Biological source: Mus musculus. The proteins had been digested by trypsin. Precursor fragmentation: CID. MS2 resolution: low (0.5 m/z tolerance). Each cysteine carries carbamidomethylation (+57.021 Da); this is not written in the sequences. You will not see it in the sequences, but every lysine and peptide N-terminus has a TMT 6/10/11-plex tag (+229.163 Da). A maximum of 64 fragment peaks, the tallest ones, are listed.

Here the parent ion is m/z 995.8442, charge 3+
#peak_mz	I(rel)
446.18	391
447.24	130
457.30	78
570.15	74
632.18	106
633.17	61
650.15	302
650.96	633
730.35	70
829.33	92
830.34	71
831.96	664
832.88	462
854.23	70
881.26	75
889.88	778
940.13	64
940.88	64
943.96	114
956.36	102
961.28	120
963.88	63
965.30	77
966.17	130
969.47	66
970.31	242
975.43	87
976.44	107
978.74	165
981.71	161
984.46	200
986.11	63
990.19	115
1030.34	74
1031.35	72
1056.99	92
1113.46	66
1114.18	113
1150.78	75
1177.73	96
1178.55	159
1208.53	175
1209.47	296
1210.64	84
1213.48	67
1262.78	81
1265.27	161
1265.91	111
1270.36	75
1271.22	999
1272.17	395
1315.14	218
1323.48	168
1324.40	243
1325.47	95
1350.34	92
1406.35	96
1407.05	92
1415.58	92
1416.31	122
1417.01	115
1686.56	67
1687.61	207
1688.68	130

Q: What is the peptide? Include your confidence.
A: QVICVYTDDFTDRLGVLEADSAIR
Estimated confidence: confident

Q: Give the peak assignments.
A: 446.18 (y4), 632.18 (y6 +AD), 1030.34 (y10), 650.15 (y12^2 +RL), 831.96 (y15^2 +FTD), 889.88 (y16^2 +D), 1265.27 (y22^2), 1315.14 (y23^2 +V), 457.30 (b2 +QV), 570.15 (b3 +I), 730.35 (b4 +C), 829.33 (b5 +V), 1323.48 (b9), 1686.56 (b12 +FTD), 978.74 (b14^2 +RL), 1056.99 (b16^2 +GV), 1113.46 (b17^2 +L), 1177.73 (b18^2 +E), 1213.48 (b19^2 +A), 1406.35 (b23^2), 956.36 (y9-NH3), 975.43 (b6-NH3), 969.47 (b14-H2O^2), 1208.53 (b8 or y21^2), 990.19 (prec-H2O^3), 447.24 (y4 iso1)

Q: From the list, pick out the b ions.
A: b2, b3, b4, b5, b9, b12, b14, b16, b17, b18, b19 and b23.

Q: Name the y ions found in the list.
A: y4, y6, y10, y12, y15, y16, y22 and y23.